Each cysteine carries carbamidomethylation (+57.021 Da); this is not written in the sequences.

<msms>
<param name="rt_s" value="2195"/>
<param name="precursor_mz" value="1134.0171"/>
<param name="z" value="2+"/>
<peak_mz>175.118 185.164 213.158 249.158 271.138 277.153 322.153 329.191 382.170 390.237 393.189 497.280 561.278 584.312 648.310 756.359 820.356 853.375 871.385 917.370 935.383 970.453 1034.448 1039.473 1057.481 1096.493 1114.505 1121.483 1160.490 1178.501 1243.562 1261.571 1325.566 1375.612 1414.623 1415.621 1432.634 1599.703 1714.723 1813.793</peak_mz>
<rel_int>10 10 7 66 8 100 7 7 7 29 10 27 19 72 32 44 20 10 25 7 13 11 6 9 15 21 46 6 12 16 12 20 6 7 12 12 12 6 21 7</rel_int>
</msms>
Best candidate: YLLVD(-18.01)GQGNFGSVDGDSPAAM(+15.99)R
P(correct): 0.80
Runners-up: other, 0.20
Neutral mass: 2266.020 Da
Assignments:
- y1, 175.118
- LV-CO internal, 185.164
- LV internal, 213.158
- a2, 249.158
- b2, 277.153
- y2, 322.153
- y3-CH4SO, 329.191
- VD(-18.01)GQ internal, 382.170
- b3, 390.237
- y3, 393.189
- y5-CH4SO, 497.280
- y5, 561.278
- y6-CH4SO, 584.312
- y6, 648.310
- y8-CH4SO, 756.359
- y8, 820.356
- y9-CH4SO, 871.385
- y9-H2O, 917.370
- y9, 935.383
- y10-CH4SO, 970.453
- y10, 1034.448
- y11-CH4SO, 1057.481
- y12-CH4SO, 1114.505
- y11, 1121.483
- y12-H2O, 1160.490
- y12, 1178.501
- y13-CH4SO, 1261.571
- y13, 1325.566
- y14-CH4SO, 1375.612
- y15-CH4SO, 1432.634
- y18-CH4SO, 1714.723
- y19-CH4SO, 1813.793

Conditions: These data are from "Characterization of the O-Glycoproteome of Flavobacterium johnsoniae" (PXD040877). The biological source of the sample is Flavobacterium johnsoniae UW101. Proteins were proteolysed with trypsin. The instrument used was Orbitrap Fusion Lumos.